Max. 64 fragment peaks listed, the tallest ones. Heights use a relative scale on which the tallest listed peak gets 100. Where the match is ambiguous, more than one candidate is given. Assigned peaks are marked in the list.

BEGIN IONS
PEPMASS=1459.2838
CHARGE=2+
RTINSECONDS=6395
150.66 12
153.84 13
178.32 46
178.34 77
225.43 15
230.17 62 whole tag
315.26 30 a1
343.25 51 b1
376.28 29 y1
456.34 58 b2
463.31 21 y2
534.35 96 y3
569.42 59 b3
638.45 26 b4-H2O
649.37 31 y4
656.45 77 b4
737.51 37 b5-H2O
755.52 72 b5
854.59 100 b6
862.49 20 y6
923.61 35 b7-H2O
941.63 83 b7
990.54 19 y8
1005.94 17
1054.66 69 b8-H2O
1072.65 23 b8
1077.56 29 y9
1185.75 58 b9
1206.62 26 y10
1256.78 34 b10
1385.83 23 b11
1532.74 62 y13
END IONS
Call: (tmt)-ILLSVVSMLAEPNDESGANVDASK(tmt) (confident, 99%)
Modified residues: a TMT 6/10/11-plex tag on the N-terminus and a TMT 6/10/11-plex tag on K24 | Calculated mass: 2916.5520 Da | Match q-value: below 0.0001 | From protein: Ubiquitin-conjugating enzyme E2 G2 (UBE2G2, P60604) | Position in protein: 119-142 | Precursor neutral mass: 2916.553 Da | Stretches of unproven order: P12-D14, G17-A18, N19-V20

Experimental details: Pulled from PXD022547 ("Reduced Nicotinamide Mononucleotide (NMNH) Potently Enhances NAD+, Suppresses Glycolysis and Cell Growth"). Organism: Homo sapiens. The proteins were cleaved with trypsin. Acquired on Orbitrap Fusion Lumos with HCD.